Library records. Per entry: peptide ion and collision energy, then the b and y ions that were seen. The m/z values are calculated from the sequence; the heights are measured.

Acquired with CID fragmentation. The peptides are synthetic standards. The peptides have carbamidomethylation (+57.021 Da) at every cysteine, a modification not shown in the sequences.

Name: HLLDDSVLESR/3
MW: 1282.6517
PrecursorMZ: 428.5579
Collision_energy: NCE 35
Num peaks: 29
126.079 1 b2²⁺
175.119 1 y1
196.100 1 y3²⁺
240.134 1 b4²⁺
251.150 1 b2
252.642 45 y4²⁺
262.151 9 y2
302.177 12 y5²⁺
341.164 4 b6²⁺
345.693 2 y6²⁺
364.234 1 b3
391.194 96 y3
403.206 1 y7²⁺
447.240 48 b8²⁺
460.720 1 y8²⁺
479.261 1 b4
504.278 100 y4
511.761 11 b9²⁺
517.262 1 y9²⁺
555.277 2 b10²⁺
573.804 1 y10²⁺
594.288 3 b5
603.346 4 y5
681.320 23 b6
690.378 1 y6
780.389 31 b7
893.473 1 b8
920.432 1 y8
1022.515 1 b9

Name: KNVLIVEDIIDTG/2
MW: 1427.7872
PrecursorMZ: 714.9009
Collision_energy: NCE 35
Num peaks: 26
243.145 3 b2
292.114 4 y3
334.229 1 b6²⁺
342.214 4 b3
405.198 4 y4
455.298 9 b4
456.263 3 b8²⁺
512.805 4 b9²⁺
518.282 3 y5
568.382 60 b5
569.348 23 b10²⁺
626.861 8 b11²⁺
633.309 8 y6
667.450 31 b6
677.385 100 b12²⁺
762.352 15 y7
796.493 13 b7
861.420 36 y8
911.520 7 b8
974.504 7 y9
1024.604 20 b9
1087.588 2 y10
1137.688 29 b10
1186.656 7 y11
1252.715 10 b11
1300.699 1 y12

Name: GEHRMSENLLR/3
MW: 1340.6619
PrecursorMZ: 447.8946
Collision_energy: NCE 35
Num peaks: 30
162.569 1 b3²⁺
175.119 5 y1
187.071 6 b2
201.147 1 y3²⁺
240.619 5 b4²⁺
258.169 1 y4²⁺
288.203 12 y2
306.140 8 b5²⁺
324.130 4 b3
349.656 6 b6²⁺
366.206 1 y6²⁺
401.287 8 y3
414.177 14 b7²⁺
431.726 3 y7²⁺
471.198 8 b8²⁺
480.231 3 b4
509.777 31 y8²⁺
515.330 19 y4
527.740 11 b9²⁺
578.306 100 y9²⁺
584.282 4 b10²⁺
611.272 2 b5
642.828 1 y10²⁺
644.373 6 y5
698.304 1 b6
731.405 6 y6
827.346 1 b7
862.445 2 y7
941.389 1 b8
1054.474 1 b9

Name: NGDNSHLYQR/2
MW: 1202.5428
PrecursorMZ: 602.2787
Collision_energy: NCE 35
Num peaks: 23
175.119 5 y1
287.099 8 b3
303.178 22 y2
313.120 2 b6²⁺
358.696 15 y5²⁺
401.142 2 b4
402.212 6 y6²⁺
451.194 10 b8²⁺
459.233 54 y7²⁺
466.241 93 y3
488.174 9 b5
515.223 5 b9²⁺
516.747 36 y8²⁺
545.257 63 y9²⁺
579.325 100 y4
625.232 27 b6
716.384 54 y5
738.317 43 b7
803.416 32 y6
901.380 22 b8
917.459 26 y7
1029.438 15 b9
1032.486 5 y8

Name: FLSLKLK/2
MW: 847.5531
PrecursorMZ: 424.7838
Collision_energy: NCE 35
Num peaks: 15
147.113 2 y1
251.192 1 y4²⁺
260.197 2 y2
261.160 20 b2
294.708 1 y5²⁺
295.189 1 b5²⁺
348.192 3 b3
351.250 3 y6²⁺
388.292 4 y3
461.276 1 b4
501.376 6 y4
588.408 100 y5
589.371 26 b5
701.492 7 y6
702.455 6 b6

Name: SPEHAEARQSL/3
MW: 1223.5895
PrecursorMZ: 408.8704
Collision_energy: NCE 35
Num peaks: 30
132.102 7 y1
185.092 8 b2
219.134 5 y2
226.100 4 b4²⁺
261.619 4 b5²⁺
287.669 1 y5²⁺
314.135 2 b3
326.140 17 b6²⁺
347.193 2 y3
352.190 4 y6²⁺
361.659 5 b7²⁺
387.709 29 y7²⁺
439.709 9 b8²⁺
451.194 11 b4
456.238 16 y8²⁺
503.294 14 y4
503.739 37 b9²⁺
520.760 78 y9²⁺
522.231 10 b5
547.255 76 b10²⁺
569.286 100 y10²⁺
574.331 29 y5
651.273 2 b6
703.373 7 y6
722.310 1 b7
774.410 5 y7
878.411 1 b8
911.469 1 y8
1006.470 1 b9
1040.512 1 y9

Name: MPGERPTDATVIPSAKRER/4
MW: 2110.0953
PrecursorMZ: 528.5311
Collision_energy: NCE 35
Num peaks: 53
154.092 1 y3³⁺
175.119 1 y1
220.470 1 y5³⁺
229.101 1 b2
281.831 1 y7³⁺
286.122 1 b3
286.136 1 b5²⁺
294.682 1 y4²⁺
304.162 1 y2
319.526 1 y8³⁺
330.201 1 y5²⁺
352.549 1 y9³⁺
409.910 1 y11³⁺
415.165 1 b4
422.243 3 y7²⁺
442.700 1 b8²⁺
448.253 1 y12³⁺
460.263 1 y3
478.219 1 b9²⁺
478.785 2 y8²⁺
528.743 1 b10²⁺
551.287 1 b16³⁺
566.320 1 y15³⁺
571.266 1 b5
578.277 1 b11²⁺
578.844 2 y10²⁺
588.358 1 y4
603.321 1 b17³⁺
609.334 1 y16³⁺
614.362 3 y11²⁺
628.341 25 y17³⁺
634.819 1 b12²⁺
646.335 2 b18³⁺
659.395 1 y5
660.692 100 y18³⁺
671.875 1 y12²⁺
722.399 1 y13²⁺
746.427 1 y6
762.380 1 b15²⁺
769.366 1 b7
826.427 4 b16²⁺
843.480 1 y7
884.393 1 b8
904.478 1 b17²⁺
913.498 1 y16²⁺
955.430 1 b9
956.564 1 y8
990.535 1 y18²⁺
1055.632 1 y9
1056.478 1 b10
1155.546 1 b11
1156.680 1 y10
1365.683 1 b13

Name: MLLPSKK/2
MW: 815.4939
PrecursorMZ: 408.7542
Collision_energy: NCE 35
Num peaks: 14
147.113 2 y1
230.150 1 y4²⁺
245.132 65 b2
275.208 1 y2
286.692 7 y5²⁺
343.234 3 y6²⁺
358.216 27 b3
362.240 2 y3
455.269 1 b4
459.293 100 y4
542.301 1 b5
572.377 99 y5
670.396 1 b6
685.461 21 y6

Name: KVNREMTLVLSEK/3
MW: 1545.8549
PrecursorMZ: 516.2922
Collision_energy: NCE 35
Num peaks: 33
147.113 1 y1
228.171 3 b2
238.639 1 y4²⁺
276.155 2 y2
288.174 2 y5²⁺
314.182 6 b5²⁺
342.214 3 b3
363.187 10 y3
379.703 3 b6²⁺
395.239 2 y7²⁺
430.226 8 b7²⁺
476.271 18 y4
486.768 12 b8²⁺
498.315 24 b4
525.281 1 y9²⁺
536.303 12 b9²⁺
575.340 24 y5
592.845 15 b10²⁺
603.332 2 y10²⁺
627.357 7 b5
636.361 6 b11²⁺
660.353 48 y11²⁺
688.424 11 y6
700.882 6 b12²⁺
709.887 100 y12²⁺
758.398 1 b6
789.472 12 y7
859.445 2 b7
920.512 2 y8
972.530 1 b8
1049.555 1 y9
1071.598 1 b9
1184.682 1 b10

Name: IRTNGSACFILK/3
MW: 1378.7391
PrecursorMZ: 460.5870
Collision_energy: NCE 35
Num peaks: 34
147.113 27 y1
186.124 2 b3²⁺
187.144 2 y3²⁺
243.145 4 b4²⁺
260.197 35 y2
270.192 5 b2
271.656 5 b5²⁺
315.172 59 b6²⁺
340.694 44 y5²⁺
350.690 32 b7²⁺
371.240 6 b3
373.281 19 y3
376.212 57 y6²⁺
419.728 30 y7²⁺
430.706 14 b8²⁺
485.283 10 b4
504.240 14 b9²⁺
505.260 4 y9²⁺
520.349 45 y4
542.305 23 b5
555.784 5 y10²⁺
560.782 36 b10²⁺
617.324 69 b11²⁺
629.337 25 b6
633.835 12 y11²⁺
680.380 100 y5
700.374 14 b7
751.417 79 y6
838.449 5 y7
860.404 2 b8
895.471 1 y8
1007.473 3 b9
1009.514 1 y9
1120.557 3 b10

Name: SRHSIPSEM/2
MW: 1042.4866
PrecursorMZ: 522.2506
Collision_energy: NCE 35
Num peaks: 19
150.058 1 y1
244.140 2 b2
279.101 3 y2
291.161 1 b5²⁺
339.688 2 b6²⁺
366.133 2 y3
381.199 2 b3
383.204 1 b7²⁺
400.684 1 y7²⁺
447.725 18 b8²⁺
463.186 92 y4
468.231 3 b4
576.270 3 y5
581.315 100 b5
663.302 1 y6
678.368 2 b6
765.400 3 b7
800.361 3 y7
894.443 3 b8

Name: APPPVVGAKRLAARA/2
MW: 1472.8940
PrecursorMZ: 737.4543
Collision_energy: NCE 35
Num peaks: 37
246.156 1 y2
266.150 1 b3
317.193 1 y3
363.203 1 b4
388.230 1 y4
393.259 1 y7²⁺
428.777 1 y8²⁺
457.288 1 y9²⁺
462.271 1 b5
487.301 1 b10²⁺
501.314 2 y5
506.822 1 y10²⁺
543.843 1 b11²⁺
561.340 3 b6
579.361 1 b12²⁺
604.883 1 y12²⁺
614.880 1 b13²⁺
618.361 7 b7
653.409 28 y13²⁺
657.415 4 y6
689.398 1 b8
692.930 38 b14²⁺
701.936 100 y14²⁺
785.510 1 y7
817.493 1 b9
856.548 1 y8
913.569 3 y9
973.594 2 b10
1012.637 1 y10
1086.678 1 b11
1111.706 1 y11
1157.715 1 b12
1208.759 6 y12
1228.752 1 b13
1305.811 8 y13
1384.854 1 b14
1402.864 1 y14

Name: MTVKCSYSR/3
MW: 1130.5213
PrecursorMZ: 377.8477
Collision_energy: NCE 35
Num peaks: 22
131.579 1 y2²⁺
175.119 1 y1
213.111 1 y3²⁺
230.633 1 b4²⁺
233.095 10 b2
256.627 1 y4²⁺
262.151 6 y2
310.648 1 b5²⁺
332.164 1 b3
336.642 2 y5²⁺
354.164 2 b6²⁺
400.690 7 y6²⁺
425.214 4 y3
435.696 1 b7²⁺
450.224 76 y7²⁺
479.212 1 b8²⁺
500.748 100 y8²⁺
512.246 2 y4
620.289 1 b5
672.277 2 y5
707.321 1 b6
800.372 1 y6

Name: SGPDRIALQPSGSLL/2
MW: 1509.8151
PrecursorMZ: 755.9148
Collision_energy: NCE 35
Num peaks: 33
242.114 1 b3
245.186 1 y2
332.218 1 y3
349.185 1 b7²⁺
357.140 1 b4
389.239 1 y4
469.756 1 b9²⁺
476.271 1 y5
513.242 2 b5
518.283 1 b10²⁺
561.799 1 b11²⁺
573.324 90 y6
590.309 3 b12²⁺
626.326 7 b6
633.826 7 b13²⁺
635.362 1 y12²⁺
683.888 6 y13²⁺
690.367 27 b14²⁺
697.363 11 b7
701.383 22 y7
712.399 1 y14²⁺
810.447 29 b8
814.467 7 y8
885.504 3 y9
938.505 100 b9
998.588 1 y10
1035.558 1 b10
1122.590 3 b11
1154.689 1 y11
1179.612 2 b12
1266.644 2 b13
1269.716 1 y12
1379.728 1 b14